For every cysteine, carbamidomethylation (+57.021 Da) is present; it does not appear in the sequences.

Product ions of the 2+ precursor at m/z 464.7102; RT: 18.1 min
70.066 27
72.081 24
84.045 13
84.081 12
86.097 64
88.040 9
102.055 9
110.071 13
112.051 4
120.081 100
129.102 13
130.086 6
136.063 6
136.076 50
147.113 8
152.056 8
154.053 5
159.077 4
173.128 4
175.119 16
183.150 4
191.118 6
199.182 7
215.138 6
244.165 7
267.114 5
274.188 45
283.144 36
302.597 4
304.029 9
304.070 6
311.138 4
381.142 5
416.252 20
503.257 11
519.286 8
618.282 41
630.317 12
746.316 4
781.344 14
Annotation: 120.08 immonium F, 136.08 immonium Y, 274.19 y2, 618.28 y5, 283.14 a2, 72.08 immonium V, 175.12 y1, 781.34 y6, 503.26 y4, 88.04 immonium D, 311.14 b2
Sequences that fit:
1. FYDNDVR | secure, 99%
Formula: C41H57N11O14; Error: -3.0 ppm; Bonds covered: 5 of 6

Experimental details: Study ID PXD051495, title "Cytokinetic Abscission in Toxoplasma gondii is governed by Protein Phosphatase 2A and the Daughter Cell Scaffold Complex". The origin of the sample is Toxoplasma gondii. The digesting enzyme was trypsin. Instrument used: Q Exactive HF.